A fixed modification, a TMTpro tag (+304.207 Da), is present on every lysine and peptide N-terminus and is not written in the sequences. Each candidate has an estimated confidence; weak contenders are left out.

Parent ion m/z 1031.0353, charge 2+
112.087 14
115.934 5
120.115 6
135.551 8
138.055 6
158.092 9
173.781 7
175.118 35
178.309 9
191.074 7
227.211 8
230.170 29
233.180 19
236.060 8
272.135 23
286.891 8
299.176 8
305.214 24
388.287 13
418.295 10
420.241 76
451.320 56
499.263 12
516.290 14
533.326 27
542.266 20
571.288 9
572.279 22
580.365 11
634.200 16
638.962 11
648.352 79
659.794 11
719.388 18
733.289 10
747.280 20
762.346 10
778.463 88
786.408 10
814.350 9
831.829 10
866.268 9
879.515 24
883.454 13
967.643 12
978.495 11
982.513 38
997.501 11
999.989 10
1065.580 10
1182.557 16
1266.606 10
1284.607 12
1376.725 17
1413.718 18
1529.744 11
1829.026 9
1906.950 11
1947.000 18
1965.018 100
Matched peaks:
y(1) +K: 451.320
y(2) +E: 580.365
y(4) +PT: 778.463
y(5) +T: 879.515
y(7) +GE: 1065.580
y(10) +AYN: 1413.718
b(1) +D: 420.241
b(2) +I: 533.326
b(3) +N(deam): 648.352
b(4) +A: 719.388
b(8): 1182.557
cleaved tag: 305.214
Call: DIN(deam)AYNGETPTEK, 99%
PTMs: deamidation on N3; Calculated mass: 2060.0559 Da; Intensity explained: 39%; Cleavages seen: 9 of 12; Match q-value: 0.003; Source protein: Peroxiredoxin-6 (Prdx6, O08709); Residues: 85-97; Organism: Mus musculus; Neutral mass: 2060.056 Da; Stretches of unproven order: Y5-N6, G7-E8, P10-T11

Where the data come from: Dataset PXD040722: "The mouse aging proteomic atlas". Taxon: Mus musculus. Conditions of this sample: strain: C57BL/6J; genotype: wild type; mixed in run: ages 6, 15, 24 and 30 months. enzyme=trypsin. These spectra were measured on Orbitrap Fusion Lumos.